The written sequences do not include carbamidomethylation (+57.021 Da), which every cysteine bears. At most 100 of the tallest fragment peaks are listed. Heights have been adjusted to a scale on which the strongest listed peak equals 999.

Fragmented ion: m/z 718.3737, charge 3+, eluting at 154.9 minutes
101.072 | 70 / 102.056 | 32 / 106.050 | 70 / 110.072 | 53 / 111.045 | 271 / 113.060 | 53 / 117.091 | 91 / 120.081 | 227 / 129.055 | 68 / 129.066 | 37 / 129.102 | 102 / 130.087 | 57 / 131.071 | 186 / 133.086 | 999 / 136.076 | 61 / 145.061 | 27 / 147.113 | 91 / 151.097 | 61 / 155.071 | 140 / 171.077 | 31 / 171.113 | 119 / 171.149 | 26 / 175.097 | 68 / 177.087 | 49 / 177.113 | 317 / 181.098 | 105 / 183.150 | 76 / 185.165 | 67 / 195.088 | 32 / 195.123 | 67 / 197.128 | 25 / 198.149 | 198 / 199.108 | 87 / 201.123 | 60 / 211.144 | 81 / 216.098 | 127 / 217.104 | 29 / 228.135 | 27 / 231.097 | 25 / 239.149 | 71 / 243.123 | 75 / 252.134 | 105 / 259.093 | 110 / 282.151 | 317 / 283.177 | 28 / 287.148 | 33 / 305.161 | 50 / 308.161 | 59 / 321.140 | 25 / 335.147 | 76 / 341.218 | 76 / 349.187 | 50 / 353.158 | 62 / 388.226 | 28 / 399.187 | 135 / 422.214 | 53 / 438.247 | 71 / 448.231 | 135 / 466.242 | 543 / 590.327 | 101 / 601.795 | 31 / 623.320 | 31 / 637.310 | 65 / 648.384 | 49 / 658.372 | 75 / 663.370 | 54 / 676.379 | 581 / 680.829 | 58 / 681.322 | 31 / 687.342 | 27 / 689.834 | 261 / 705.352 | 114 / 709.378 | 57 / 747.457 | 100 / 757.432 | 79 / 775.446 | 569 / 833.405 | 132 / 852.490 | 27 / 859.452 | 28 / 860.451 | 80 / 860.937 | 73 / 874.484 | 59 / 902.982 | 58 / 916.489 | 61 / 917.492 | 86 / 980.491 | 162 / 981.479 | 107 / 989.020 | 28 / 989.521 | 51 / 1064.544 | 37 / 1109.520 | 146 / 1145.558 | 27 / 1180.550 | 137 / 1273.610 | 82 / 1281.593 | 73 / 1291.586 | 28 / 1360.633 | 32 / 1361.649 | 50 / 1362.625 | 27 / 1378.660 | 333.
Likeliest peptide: HGGTIPIVPTAEFQDRISGAS - 99%
Mods: none
Formula: C94H149N27O31
Theoretical neutral mass: 2152.0913 Da
Backbone bonds with an ion: 17 of 20
Neutral mass: 2152.099 Da
Residues the ladder does not order: H1-G2, G3-T4, S18-G19
Interpreted peaks:
106.050,y_1
177.087,y_2
321.140,y_4
590.327,y_6
705.352,y_7
833.405,y_8
980.491,y_9
1109.520,y_10
1180.550,y_11
1281.593,y_12
1378.660,y_13
689.834,y_13^2
195.088,b_2
353.158,b_4
466.242,b_5
282.151,b_6^2
676.379,b_7
775.446,b_8
388.226,b_8^2
860.451,b_16^2
989.020,b_19^2
216.098,y_3-H2O
687.342,y_7-H2O
1360.633,y_13-H2O
1361.649,y_13-NH3
680.829,y_13-H2O^2
681.322,y_13-NH3^2
335.147,b_4-H2O
448.231,b_5-H2O
658.372,b_7-H2O
757.432,b_8-H2O
438.247,a_5
648.384,a_7
747.457,a_8
129.066,int(GA)
145.061,int(SG)
171.113,int(PT-CO)
181.098,int(PT-H2O)
183.150,int(IP-CO)
197.128,int(VP)
199.108,int(PT)
201.123,int(IS)
211.144,int(IP)
399.187,int(PTAE)
101.072,imm Q
102.056,imm E
110.072,imm H
120.081,imm F
989.521,b_19^2 iso1

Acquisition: The material is from Homo sapiens. The sample: method: Q Exactive, LC-MS/MS. Precursor fragmentation: HCD.